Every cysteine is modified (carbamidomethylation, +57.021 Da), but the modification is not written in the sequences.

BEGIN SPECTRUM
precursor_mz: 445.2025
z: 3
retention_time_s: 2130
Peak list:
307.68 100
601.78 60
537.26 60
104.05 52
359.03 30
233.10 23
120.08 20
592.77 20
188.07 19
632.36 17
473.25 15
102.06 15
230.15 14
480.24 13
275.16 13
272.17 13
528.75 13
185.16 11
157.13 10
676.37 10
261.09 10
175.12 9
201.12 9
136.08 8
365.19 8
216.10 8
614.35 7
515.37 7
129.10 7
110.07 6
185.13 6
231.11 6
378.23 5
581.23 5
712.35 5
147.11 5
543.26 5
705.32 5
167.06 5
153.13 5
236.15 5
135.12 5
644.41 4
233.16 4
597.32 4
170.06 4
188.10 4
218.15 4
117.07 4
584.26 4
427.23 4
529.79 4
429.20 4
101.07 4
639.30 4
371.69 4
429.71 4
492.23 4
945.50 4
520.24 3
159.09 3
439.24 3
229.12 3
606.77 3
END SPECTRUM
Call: MENTEDWRPR
Match confidence: near certain
Modified residues: none
Formula: C55H84N18O19S
Monoisotopic mass: 1332.5881 Da
Precursor error: -1.8 ppm
Taxon: Homo sapiens
Peaks accounted for: y1 = 175.12 | y2 = 272.17 | y4 = 614.35 | y4^2+ = 307.68 | y5^2+ = 365.19 | y6^2+ = 429.71 | y7^2+ = 480.24 | y8^2+ = 537.26 | y9^2+ = 601.78 | b2 = 261.09 | y4-NH3 = 597.32 | y5-NH3 = 712.35 | y8-NH3^2+ = 528.75 | y9-H2O^2+ = 592.77 | a2 = 233.10 | int. NT-CO = 188.10 | int. NT = 216.10 | imm(E) = 102.06 | imm(M) = 104.05 | imm(W) = 159.09

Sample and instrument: The sample originates from Homo sapiens. The sample: run type: fraction series; material: primary fibroblasts, quiescent; genotype: mixed 1:1: Atg5 knockout and wild type with vector; method: SILAC 13C6 Arg/Lys heavy (wild type) vs light (Atg5-/-), high-pH fractionation, Q Exactive; silac mix: heavy wild type plus vector, light Atg5-/-; fraction: fraction 2. How were the ions fragmented? By HCD.